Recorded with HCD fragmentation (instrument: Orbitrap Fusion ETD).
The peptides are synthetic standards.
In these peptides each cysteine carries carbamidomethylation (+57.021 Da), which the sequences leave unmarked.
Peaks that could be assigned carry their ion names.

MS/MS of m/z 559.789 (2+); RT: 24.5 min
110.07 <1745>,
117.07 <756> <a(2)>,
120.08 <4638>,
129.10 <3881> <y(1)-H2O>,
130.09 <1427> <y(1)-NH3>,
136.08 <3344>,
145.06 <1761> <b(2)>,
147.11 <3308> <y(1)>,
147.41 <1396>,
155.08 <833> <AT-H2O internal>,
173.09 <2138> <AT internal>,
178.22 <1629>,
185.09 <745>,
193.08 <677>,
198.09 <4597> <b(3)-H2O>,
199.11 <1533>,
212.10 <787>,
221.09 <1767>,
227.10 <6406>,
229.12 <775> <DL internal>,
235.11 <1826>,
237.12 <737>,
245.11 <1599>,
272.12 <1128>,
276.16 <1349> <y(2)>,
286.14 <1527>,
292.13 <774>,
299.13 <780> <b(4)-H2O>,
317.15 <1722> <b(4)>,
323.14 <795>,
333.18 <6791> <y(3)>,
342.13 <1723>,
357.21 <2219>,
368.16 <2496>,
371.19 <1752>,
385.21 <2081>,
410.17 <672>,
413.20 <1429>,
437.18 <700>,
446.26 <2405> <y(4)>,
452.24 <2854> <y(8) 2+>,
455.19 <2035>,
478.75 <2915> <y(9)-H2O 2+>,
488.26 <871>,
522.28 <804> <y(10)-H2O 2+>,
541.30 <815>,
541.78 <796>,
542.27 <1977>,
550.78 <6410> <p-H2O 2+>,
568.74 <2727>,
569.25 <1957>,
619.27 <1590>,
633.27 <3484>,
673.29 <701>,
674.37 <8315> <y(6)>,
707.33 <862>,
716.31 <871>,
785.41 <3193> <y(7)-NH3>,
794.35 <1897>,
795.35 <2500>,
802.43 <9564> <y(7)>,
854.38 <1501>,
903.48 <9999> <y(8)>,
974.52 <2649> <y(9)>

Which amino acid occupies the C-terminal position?
Residue: lysine (K).

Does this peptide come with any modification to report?
None.

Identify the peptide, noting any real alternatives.
GSATQDLIGEK
Confidence: very strong, 99%